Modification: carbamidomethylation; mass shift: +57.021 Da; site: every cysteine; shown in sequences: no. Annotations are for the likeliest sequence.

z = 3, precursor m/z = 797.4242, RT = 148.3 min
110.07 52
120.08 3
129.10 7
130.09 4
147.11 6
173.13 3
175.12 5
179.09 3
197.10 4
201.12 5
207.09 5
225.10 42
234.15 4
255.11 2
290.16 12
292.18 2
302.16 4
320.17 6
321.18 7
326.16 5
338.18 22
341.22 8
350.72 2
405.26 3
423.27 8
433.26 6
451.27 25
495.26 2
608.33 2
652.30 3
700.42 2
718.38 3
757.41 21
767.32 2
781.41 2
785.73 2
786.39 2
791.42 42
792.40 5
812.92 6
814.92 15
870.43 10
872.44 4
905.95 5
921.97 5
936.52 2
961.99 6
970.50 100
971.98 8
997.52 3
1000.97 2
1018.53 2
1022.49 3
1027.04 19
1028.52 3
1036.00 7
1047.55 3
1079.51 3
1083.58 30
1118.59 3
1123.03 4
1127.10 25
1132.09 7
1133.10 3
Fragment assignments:
* 110.07 = imm(H)
* 173.13 = internal SL-CO
* 175.12 = y1
* 197.10 = a2
* 201.12 = internal SL
* 207.09 = b2-H2O
* 225.10 = b2
* 320.17 = b3-H2O
* 338.18 = b3
* 350.72 = y5^2
* 423.27 = a4
* 433.26 = b4-H2O
* 451.27 = b4
* 608.33 = y10^2
* 700.42 = y5
* 757.41 = y13^2
* 791.42 = prec-H2O^3
* 814.92 = y14^2
* 872.44 = y15^2
* 921.97 = y16^2
* 961.99 = y17-NH3^2
* 970.50 = y17^2
* 1018.53 = y18-NH3^2
* 1027.04 = y18^2
* 1028.52 = y8-NH3
* 1083.58 = y19^2
* 1118.59 = y20-NH3^2
* 1127.10 = y20^2
Putative IDs: {"HSLLPVDDAINGLSEEQRQLR": "almost certain"}
Formula: C101H168N32O35 | Calculated mass: 2389.2350 Da | Intensity explained: 75% | Bond coverage: 11 of 20 | Observed mass: 2389.251 Da

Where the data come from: Taxonomy: Homo sapiens. Sample conditions: method: Q Exactive, LC-MS/MS. The spectra were recorded with HCD fragmentation.